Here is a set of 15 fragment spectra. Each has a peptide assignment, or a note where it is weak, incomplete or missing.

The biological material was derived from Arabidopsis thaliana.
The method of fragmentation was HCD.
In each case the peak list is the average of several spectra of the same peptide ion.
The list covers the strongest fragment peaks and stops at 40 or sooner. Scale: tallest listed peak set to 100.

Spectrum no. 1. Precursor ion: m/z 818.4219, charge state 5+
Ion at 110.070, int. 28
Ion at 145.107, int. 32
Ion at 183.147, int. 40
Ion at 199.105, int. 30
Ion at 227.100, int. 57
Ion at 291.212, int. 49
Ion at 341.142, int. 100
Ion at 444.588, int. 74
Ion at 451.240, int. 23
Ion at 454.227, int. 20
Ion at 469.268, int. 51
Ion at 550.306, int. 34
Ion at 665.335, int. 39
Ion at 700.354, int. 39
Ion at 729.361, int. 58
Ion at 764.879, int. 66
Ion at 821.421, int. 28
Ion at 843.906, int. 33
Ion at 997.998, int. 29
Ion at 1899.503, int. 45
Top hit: [+144.1021]-SHC[+57.0215]IAEVEK[+144.1021]DAIPENLPPLTADFAEDK[+144.1021]DVC[+57.0215]K[+144.1021]
P(correct): 0.90
Alternatives: -
Residues whose order the peaks leave open: S1-D10, P13-L19, T20-D22, F23-D26
What each peak is: 341.142 [int. PEN], 764.879 [b11++], 729.361 [b10++], 227.100 [int. PE], 469.268 [y5++], 291.212 [y1], 665.335 [y4], 700.354 [y9++], 550.306 [y3], 843.906 [y12++], 145.107 [intact tag], 199.105 [int. PE-CO], 821.421 [b12++], 110.070 [imm(H)], 451.240 [y2], 454.227 [int. IPEN]

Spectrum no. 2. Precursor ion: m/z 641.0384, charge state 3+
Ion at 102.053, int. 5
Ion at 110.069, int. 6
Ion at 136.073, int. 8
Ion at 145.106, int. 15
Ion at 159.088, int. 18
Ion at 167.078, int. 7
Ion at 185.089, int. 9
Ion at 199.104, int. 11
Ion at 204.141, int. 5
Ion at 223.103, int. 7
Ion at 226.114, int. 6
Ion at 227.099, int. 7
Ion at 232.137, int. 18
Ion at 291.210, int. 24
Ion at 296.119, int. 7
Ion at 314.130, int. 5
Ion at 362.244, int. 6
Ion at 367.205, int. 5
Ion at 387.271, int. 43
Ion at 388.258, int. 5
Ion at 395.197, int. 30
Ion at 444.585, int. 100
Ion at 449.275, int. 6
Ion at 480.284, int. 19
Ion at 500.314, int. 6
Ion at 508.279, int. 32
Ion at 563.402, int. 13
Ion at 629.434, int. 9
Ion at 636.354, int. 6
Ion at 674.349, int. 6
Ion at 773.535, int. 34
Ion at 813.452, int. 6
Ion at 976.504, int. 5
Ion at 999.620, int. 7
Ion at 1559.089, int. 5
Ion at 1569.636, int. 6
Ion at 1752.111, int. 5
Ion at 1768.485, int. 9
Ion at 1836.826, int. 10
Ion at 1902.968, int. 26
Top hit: [+144.1021]-SYLPSQ[+0.9840]TPEPLK[+144.1021]K[+144.1021]
P(correct): 0.99
Alternatives: -
Taxon: Arabidopsis thaliana
Residues whose order the peaks leave open: P4-T7, P8-E9, P10-L11
What each peak is: 387.271 [y4++], 773.535 [y4], 508.279 [b3], 395.197 [b2], 291.210 [y1], 480.284 [a3], 232.137 [b1], 145.106 [intact tag], 563.402 [y2], 199.104 [int. TP], 185.089 [int. PS], 136.073 [imm(Y)], 296.119 [int. PSQ[+0.9840]-H2O], 167.078 [int. PS-H2O], 227.099 [int. PE], 999.620 [y6], 674.349 [b5-H2O], 500.314 [y6++], 367.205 [a2], 314.130 [int. PSQ[+0.9840]], 204.141 [a1], 102.053 [imm(E)]

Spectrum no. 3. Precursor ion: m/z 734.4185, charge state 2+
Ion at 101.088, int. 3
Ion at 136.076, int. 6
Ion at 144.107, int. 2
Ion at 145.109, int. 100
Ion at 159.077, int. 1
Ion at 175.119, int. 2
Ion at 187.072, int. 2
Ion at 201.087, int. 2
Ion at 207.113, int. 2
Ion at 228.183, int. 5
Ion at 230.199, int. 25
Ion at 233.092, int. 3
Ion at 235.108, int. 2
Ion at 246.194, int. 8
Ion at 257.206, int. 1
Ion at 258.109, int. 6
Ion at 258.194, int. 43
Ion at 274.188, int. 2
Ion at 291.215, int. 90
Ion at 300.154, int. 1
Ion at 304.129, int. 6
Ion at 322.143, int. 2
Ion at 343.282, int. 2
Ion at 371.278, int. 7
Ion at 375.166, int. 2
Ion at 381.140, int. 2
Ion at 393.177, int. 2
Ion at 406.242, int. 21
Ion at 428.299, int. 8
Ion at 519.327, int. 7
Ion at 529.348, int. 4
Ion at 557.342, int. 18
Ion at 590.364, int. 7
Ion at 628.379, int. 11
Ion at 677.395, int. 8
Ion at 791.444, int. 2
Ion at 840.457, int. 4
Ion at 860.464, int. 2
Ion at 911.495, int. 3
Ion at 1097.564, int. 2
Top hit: [+144.1021]-LIGEAYSAIDK[+144.1021]
P(correct): 0.99
Alternatives: -
Taxon: Arabidopsis thaliana
Residues whose order the peaks leave open: none
What each peak is: 145.109 [intact tag], 291.215 [y1], 258.194 [b1], 230.199 [a1], 406.242 [y2], 557.342 [b4], 628.379 [b5], 428.299 [b3], 677.395 [y5], 371.278 [b2], 519.327 [y3], 590.364 [y4], 258.109 [int. GEA], 136.076 [imm(Y)], 304.129 [int. AYS-H2O], 529.348 [a4], 840.457 [y6], 911.495 [y7], 1097.564 [y9], 187.072 [int. GE], 343.282 [a2], 860.464 [b7-H2O], 201.087 [int. EA], 322.143 [int. AYS], 207.113 [int. AY-CO], 791.444 [b6], 393.177 [int. AYSA], 274.188 [y1-NH3], 235.108 [int. AY], 159.077 [int. SA], 300.154 [int. IGE]

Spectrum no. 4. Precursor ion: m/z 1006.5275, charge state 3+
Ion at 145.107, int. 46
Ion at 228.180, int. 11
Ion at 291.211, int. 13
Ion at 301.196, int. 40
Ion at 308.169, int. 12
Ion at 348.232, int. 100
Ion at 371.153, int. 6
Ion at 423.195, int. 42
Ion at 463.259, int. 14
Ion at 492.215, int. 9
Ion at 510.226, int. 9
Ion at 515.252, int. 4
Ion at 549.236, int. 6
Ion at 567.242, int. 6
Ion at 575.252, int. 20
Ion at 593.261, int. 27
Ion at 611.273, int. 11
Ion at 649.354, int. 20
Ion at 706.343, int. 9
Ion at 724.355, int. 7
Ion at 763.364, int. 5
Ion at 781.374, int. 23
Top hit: [+144.1021]-YDSTLGIFDADVK[+144.1021]PSGETAISVDGK[+144.1021]
P(correct): 0.90
Alternatives: -
Taxon: Arabidopsis thaliana
Residues whose order the peaks leave open: I7-I20, S21-V22
What each peak is: 348.232 [y2], 145.107 [intact tag], 423.195 [b2], 593.261 [b4-H2O], 781.374 [b6], 649.354 [y5], 463.259 [y3], 291.211 [y1], 308.169 [b1], 611.273 [b4], 706.343 [b5-H2O], 492.215 [b3-H2O], 510.226 [b3], 724.355 [b5], 371.153 [int. PSGE], 763.364 [b6-H2O]

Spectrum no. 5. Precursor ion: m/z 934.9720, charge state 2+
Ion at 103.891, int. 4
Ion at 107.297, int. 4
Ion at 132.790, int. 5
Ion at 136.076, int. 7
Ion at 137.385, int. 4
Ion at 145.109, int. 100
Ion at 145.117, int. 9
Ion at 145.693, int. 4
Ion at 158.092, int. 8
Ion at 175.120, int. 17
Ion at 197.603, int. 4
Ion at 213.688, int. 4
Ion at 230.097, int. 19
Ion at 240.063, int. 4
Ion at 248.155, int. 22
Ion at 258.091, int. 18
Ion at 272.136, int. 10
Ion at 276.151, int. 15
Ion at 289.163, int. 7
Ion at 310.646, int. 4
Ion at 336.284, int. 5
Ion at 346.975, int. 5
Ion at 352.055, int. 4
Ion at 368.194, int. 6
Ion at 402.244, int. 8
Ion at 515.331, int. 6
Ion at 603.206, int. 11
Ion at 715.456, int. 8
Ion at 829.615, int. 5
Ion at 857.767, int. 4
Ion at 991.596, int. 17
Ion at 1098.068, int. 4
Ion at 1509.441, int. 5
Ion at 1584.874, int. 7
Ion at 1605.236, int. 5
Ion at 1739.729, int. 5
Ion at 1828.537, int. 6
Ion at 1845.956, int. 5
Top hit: [+144.1021]-MPC[+57.0215]TEDYLSLILNR
P(correct): 0.99
Alternatives: -
Residues whose order the peaks leave open: P2-D6, Y7-L8, S9-L10
What each peak is: 145.109 [intact tag], 248.155 [a1], 991.596 [y8], 175.120 [y1], 276.151 [b1], 603.206 [int. PC[+57.0215]TED], 272.136 [y2-NH3], 715.456 [y6], 402.244 [y3], 158.092 [y1-NH3], 136.076 [imm(Y)], 289.163 [y2], 515.331 [y4]

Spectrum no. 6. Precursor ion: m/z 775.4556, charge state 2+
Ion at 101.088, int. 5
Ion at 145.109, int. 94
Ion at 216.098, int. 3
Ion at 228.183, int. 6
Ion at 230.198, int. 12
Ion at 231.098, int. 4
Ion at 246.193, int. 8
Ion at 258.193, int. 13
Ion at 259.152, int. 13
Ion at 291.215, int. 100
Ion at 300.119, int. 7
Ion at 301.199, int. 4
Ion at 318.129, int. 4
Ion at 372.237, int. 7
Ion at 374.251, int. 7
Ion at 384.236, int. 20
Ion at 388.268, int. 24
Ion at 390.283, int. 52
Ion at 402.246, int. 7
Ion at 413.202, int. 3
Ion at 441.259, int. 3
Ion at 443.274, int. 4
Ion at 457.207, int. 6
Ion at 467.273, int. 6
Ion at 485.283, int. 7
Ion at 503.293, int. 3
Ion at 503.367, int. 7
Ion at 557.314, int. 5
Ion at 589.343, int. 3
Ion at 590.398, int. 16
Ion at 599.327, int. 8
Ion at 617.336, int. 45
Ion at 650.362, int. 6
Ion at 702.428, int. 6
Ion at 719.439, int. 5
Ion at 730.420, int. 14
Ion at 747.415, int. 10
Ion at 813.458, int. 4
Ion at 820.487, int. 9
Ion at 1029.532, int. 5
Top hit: [+144.1021]-IGSTNITESIVK[+144.1021]
P(correct): 0.99
Alternatives: -
Taxon: Arabidopsis thaliana
Residues whose order the peaks leave open: G2-S3
What each peak is: 291.215 [y1], 145.109 [intact tag], 390.283 [y2], 617.336 [b5], 384.236 [b3-H2O], 590.398 [y4], 730.420 [b6], 258.193 [b1], 230.198 [a1], 820.487 [y6], 599.327 [b5-H2O], 402.246 [b3], 374.251 [a3], 485.283 [b4-H2O], 503.367 [y3], 300.119 [int. TES-H2O], 702.428 [a6], 719.439 [y5], 1029.532 [b9-H2O], 813.458 [b7-H2O], 231.098 [int. TE], 318.129 [int. TES], 503.293 [b4], 589.343 [a5], 216.098 [int. TN]

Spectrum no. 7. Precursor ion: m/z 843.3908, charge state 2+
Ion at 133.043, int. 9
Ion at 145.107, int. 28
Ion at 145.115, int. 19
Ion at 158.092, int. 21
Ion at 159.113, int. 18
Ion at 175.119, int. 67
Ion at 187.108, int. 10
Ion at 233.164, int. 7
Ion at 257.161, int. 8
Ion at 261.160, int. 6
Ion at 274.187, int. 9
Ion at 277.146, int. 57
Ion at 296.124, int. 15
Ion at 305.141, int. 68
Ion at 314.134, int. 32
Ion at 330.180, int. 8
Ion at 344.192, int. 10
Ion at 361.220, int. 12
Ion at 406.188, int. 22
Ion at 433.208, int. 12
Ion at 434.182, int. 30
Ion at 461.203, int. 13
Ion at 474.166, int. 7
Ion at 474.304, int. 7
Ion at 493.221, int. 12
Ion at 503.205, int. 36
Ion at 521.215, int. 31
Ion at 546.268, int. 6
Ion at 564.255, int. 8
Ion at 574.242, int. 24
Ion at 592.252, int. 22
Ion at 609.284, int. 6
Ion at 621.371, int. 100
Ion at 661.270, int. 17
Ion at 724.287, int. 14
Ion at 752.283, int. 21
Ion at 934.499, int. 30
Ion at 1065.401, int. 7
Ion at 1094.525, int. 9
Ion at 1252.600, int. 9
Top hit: [+144.1021]-C[+57.0215]ESAC[+57.0215]PTDFLSVR
P(correct): 0.99
Alternatives: -
Taxon: Arabidopsis thaliana
Residues whose order the peaks leave open: P6-D8
What each peak is: 621.371 [y5], 305.141 [b1], 175.119 [y1], 277.146 [a1], 503.205 [b3-H2O], 314.134 [int. PTD], 521.215 [b3], 934.499 [y8], 434.182 [b2], 145.107 [intact tag], 574.242 [b4-H2O], 592.252 [b4], 406.188 [a2], 752.283 [b5], 158.092 [y1-NH3], 159.113 [int. SV-CO], 296.124 [int. PTD-H2O], 724.287 [a5], 461.203 [int. PTDF], 361.220 [y3], 493.221 [a3], 187.108 [int. SV], 344.192 [y3-NH3], 133.043 [imm(C(cam))], 274.187 [y2], 1252.600 [y11], 1094.525 [y9], 257.161 [y2-NH3], 564.255 [a4], 474.304 [y4], 233.164 [int. FL-CO], 1065.401 [b8], 474.166 [int. C[+57.0215]PTD], 261.160 [int. FL]

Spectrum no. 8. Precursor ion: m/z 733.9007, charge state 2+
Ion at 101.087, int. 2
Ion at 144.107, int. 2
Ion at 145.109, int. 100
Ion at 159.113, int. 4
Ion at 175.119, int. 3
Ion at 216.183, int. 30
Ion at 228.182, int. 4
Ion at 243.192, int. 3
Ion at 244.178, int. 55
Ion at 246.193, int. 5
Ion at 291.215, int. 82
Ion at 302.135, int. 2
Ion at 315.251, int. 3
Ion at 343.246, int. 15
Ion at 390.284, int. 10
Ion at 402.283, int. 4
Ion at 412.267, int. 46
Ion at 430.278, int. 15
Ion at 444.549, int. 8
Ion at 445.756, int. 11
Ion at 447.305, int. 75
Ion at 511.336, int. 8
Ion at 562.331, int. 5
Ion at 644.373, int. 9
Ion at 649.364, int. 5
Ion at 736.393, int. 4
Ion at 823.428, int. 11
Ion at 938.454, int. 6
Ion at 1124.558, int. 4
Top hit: [+144.1021]-VVSVDSSSDGVK[+144.1021]
P(correct): 0.99
Alternatives: -
Taxon: Arabidopsis thaliana
Residues whose order the peaks leave open: none
What each peak is: 145.109 [intact tag], 291.215 [y1], 447.305 [y3], 244.178 [b1], 412.267 [b3-H2O], 216.183 [a1], 430.278 [b3], 343.246 [b2], 823.428 [y7], 390.284 [y2], 644.373 [b5], 511.336 [b4-H2O], 938.454 [y8], 649.364 [y5], 562.331 [y4], 1124.558 [y10], 736.393 [y6], 402.283 [a3], 315.251 [a2], 302.135 [int. SVD]

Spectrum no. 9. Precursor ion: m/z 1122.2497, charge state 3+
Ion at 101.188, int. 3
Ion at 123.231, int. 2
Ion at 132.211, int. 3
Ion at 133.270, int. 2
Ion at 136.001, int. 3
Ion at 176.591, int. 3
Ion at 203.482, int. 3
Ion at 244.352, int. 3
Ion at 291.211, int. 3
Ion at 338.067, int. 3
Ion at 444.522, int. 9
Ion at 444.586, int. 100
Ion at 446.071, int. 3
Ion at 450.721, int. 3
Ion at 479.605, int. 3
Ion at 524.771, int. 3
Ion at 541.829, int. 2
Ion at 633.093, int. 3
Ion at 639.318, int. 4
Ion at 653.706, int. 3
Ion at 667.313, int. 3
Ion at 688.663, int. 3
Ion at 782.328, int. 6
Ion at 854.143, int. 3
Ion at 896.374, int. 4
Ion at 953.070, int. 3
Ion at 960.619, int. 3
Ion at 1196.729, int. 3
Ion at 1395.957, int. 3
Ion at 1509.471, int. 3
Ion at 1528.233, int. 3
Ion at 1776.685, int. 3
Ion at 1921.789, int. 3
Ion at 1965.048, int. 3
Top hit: [+144.1021]-GGSTGYDNAVALPAGGRGDEEELVK[+144.1021]ENVK[+144.1021]
P(correct): 0.60
Alternatives: -
What each peak is: 782.328 [b7], 896.374 [b8], 639.318 [a6], 291.211 [y1], 667.313 [b6]

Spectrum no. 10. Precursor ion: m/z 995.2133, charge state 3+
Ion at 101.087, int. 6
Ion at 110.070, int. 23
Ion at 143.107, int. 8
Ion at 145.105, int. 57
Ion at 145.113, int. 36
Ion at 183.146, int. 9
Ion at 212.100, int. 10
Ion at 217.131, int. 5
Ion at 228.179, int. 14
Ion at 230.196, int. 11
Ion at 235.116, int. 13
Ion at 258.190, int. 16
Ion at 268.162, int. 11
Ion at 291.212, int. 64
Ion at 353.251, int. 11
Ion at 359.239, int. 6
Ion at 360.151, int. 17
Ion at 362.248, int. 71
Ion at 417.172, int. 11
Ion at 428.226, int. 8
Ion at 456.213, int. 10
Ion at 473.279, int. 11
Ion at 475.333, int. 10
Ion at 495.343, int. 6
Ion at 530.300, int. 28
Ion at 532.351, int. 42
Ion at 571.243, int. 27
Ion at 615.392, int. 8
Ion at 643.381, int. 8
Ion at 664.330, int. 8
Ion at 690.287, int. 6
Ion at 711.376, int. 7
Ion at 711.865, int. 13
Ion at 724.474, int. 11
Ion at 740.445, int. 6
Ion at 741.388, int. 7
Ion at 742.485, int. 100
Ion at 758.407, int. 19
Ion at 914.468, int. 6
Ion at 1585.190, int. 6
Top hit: [+144.1021]-ITNGLDFEDK[+144.1021]LHPGGPFDPLGLAK[+144.1021]
P(correct): 0.99
Alternatives: -
Taxon: Arabidopsis thaliana
Residues whose order the peaks leave open: F7-K10, L11-D18, P19-L20
What each peak is: 742.485 [y6], 362.248 [y2], 291.212 [y1], 145.105 [intact tag], 532.351 [y4], 530.300 [b4], 571.243 [int. PGGPFD], 110.070 [imm(H)], 758.407 [b6], 360.151 [int. PFD], 258.190 [b1], 235.116 [int. HP], 417.172 [int. GPFD], 268.162 [int. PLG], 230.196 [a1], 473.279 [b3], 212.100 [int. PGG], 456.213 [int. PGGPF], 475.333 [y3], 664.330 [int. FEDK[+144.1021]], 615.392 [a5], 643.381 [b5], 711.376 [b10++], 741.388 [b6-NH3], 359.239 [b2]

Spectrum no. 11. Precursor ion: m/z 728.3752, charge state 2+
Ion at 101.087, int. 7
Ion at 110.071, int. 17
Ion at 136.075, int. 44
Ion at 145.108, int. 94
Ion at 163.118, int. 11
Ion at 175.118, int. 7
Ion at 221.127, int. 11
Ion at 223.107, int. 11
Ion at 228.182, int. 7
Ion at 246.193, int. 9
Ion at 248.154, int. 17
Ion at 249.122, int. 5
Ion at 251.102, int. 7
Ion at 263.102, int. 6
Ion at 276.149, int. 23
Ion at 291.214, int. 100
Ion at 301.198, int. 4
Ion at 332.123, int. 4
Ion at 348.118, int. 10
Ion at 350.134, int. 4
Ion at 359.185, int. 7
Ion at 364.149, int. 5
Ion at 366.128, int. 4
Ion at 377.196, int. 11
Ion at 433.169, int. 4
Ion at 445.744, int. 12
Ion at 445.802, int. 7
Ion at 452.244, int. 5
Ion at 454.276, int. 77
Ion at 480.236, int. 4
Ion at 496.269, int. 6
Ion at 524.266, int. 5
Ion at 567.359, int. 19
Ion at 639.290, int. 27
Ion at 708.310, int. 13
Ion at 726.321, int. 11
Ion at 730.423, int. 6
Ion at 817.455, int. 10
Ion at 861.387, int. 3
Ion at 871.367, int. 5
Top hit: [+144.1021]-MTFDSYLYK[+144.1021]
P(correct): 0.99
Alternatives: -
Taxon: Arabidopsis thaliana
Residues whose order the peaks leave open: none
What each peak is: 291.214 [y1], 145.108 [intact tag], 454.276 [y2], 136.075 [imm(Y)], 639.290 [b4], 276.149 [b1], 567.359 [y3], 248.154 [a1], 708.310 [b5-H2O], 377.196 [b2], 221.127 [int. TF-CO], 726.321 [b5], 223.107 [int. SY-CO], 817.455 [y5], 348.118 [int. DSY-H2O], 359.185 [b2-H2O], 251.102 [int. SY], 730.423 [y4], 496.269 [a3], 263.102 [int. FD], 871.367 [b6-H2O], 249.122 [int. TF], 524.266 [b3], 364.149 [int. TFD], 350.134 [int. FDS], 332.123 [int. FDS-H2O], 366.128 [int. DSY]

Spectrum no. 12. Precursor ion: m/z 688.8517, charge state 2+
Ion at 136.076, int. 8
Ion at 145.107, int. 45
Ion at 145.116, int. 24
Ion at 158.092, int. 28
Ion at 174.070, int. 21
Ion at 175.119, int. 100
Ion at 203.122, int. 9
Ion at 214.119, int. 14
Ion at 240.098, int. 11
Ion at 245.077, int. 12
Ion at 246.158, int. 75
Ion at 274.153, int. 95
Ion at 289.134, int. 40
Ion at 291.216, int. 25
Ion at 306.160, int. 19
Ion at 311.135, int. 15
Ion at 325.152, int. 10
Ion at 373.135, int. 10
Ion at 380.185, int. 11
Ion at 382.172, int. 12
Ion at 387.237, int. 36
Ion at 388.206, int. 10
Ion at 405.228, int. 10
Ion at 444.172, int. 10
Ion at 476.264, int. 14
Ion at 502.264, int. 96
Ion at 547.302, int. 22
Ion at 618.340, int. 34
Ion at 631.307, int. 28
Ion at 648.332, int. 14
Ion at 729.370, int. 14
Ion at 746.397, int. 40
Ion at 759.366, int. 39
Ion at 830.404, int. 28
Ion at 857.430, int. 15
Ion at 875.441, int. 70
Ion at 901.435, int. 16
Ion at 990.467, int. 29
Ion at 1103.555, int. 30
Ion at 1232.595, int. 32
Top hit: [+144.1021]-ELDEQAAAVMR
P(correct): 0.99
Alternatives: -
Residues whose order the peaks leave open: none
What each peak is: 175.119 [y1], 502.264 [b3], 274.153 [b1], 246.158 [a1], 875.441 [y8], 145.107 [intact tag], 746.397 [y7], 289.134 [y2-NH3], 759.366 [b5], 387.237 [b2], 618.340 [y6], 1103.555 [y10], 990.467 [y9], 830.404 [b6], 631.307 [b4], 158.092 [y1-NH3], 547.302 [y5], 306.160 [y2], 901.435 [b7], 857.430 [y8-H2O], 214.119 [int. AAA], 729.370 [y7-NH3], 476.264 [y4], 245.077 [int. DE], 388.206 [y3-NH3], 373.135 [int. DEQ], 405.228 [y3], 444.172 [int. DEQA]

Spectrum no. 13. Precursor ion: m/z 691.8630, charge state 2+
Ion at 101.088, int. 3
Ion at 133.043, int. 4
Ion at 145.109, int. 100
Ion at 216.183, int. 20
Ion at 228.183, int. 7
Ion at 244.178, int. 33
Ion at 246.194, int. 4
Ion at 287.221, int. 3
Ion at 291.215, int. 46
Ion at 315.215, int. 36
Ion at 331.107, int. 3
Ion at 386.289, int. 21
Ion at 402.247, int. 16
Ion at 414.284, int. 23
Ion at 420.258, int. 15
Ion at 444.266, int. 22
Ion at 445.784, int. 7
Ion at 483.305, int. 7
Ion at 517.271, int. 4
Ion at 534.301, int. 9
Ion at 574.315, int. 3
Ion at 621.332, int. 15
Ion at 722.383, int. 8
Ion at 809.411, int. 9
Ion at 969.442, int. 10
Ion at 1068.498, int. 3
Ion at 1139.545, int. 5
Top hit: [+144.1021]-VAVC[+57.0215]STSNEK[+144.1021]
P(correct): 0.99
Alternatives: -
Taxon: Arabidopsis thaliana
Residues whose order the peaks leave open: none
What each peak is: 145.109 [intact tag], 291.215 [y1], 315.215 [b2], 244.178 [b1], 414.284 [b3], 386.289 [a3], 216.183 [a1], 402.247 [y2-H2O], 420.258 [y2], 621.332 [y4], 969.442 [y7], 534.301 [y3], 809.411 [y6], 722.383 [y5], 1139.545 [y9], 133.043 [imm(C(cam))], 517.271 [y3-NH3], 574.315 [b4], 287.221 [a2]

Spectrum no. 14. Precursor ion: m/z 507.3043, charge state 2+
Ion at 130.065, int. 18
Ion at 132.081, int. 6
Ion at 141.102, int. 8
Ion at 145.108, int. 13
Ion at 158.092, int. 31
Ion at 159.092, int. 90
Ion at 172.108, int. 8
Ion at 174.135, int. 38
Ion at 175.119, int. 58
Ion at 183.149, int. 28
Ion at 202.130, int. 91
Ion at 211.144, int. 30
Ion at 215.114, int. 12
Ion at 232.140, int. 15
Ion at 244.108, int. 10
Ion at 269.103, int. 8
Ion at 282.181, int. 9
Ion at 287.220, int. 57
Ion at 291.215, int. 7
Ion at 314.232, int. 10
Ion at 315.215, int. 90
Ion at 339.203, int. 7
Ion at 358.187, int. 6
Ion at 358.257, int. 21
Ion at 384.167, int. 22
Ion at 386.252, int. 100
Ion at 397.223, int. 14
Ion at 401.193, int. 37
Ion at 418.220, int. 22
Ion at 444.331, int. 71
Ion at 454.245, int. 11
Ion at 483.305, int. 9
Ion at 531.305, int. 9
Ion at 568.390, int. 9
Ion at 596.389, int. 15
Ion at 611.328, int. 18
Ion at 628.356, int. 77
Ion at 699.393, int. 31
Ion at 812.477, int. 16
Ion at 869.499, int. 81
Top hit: [+144.1021]-GLAPLWGR
P(correct): 0.99
Alternatives: -
Taxon: Arabidopsis thaliana
Residues whose order the peaks leave open: none
What each peak is: 386.252 [b3], 202.130 [b1], 159.092 [imm(W)], 315.215 [b2], 628.356 [y5], 175.119 [y1], 287.220 [a2], 174.135 [a1], 401.193 [y3-NH3], 699.393 [y6], 158.092 [y1-NH3], 211.144 [int. PL], 183.149 [int. PL-CO], 418.220 [y3], 358.257 [a3], 611.328 [y5-NH3], 812.477 [y7], 232.140 [y2], 596.389 [b5], 397.223 [int. PLW], 145.108 [intact tag], 215.114 [y2-NH3], 454.245 [int. PLWG], 244.108 [int. WG], 531.305 [y4], 568.390 [a5], 483.305 [b4], 282.181 [int. LAP]

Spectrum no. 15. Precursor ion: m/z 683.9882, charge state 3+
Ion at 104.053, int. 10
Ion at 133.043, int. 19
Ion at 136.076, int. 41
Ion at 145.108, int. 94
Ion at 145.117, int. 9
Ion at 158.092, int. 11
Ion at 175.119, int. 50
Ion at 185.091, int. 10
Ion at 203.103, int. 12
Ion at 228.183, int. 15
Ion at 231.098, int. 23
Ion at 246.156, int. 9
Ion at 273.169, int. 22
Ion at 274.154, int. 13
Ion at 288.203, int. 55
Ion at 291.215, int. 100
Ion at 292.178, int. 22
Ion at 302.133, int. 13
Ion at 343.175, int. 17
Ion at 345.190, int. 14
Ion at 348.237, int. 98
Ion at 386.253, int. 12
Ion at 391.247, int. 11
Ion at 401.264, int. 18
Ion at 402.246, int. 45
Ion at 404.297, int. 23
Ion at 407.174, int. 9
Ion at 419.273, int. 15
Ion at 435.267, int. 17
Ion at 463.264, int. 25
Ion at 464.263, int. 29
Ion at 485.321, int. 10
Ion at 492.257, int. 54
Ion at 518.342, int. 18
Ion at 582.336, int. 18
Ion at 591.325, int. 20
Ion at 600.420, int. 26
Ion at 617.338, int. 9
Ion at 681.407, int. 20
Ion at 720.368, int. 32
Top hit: [+144.1021]-EAFVEMC[+57.0215]NDEYVQK[+144.1021]
P(correct): 0.99
Alternatives: -
Taxon: Arabidopsis thaliana
Residues whose order the peaks leave open: M6-E10
What each peak is: 291.215 [y1], 145.108 [intact tag], 492.257 [b3], 402.246 [y2-NH3], 136.076 [imm(Y)], 720.368 [b5], 464.263 [a3], 681.407 [y4], 591.325 [b4], 133.043 [imm(C(cam))], 518.342 [y3], 401.264 [y2-H2O], 419.273 [y2], 345.190 [b2], 274.154 [b1], 104.053 [imm(M)], 246.156 [a1]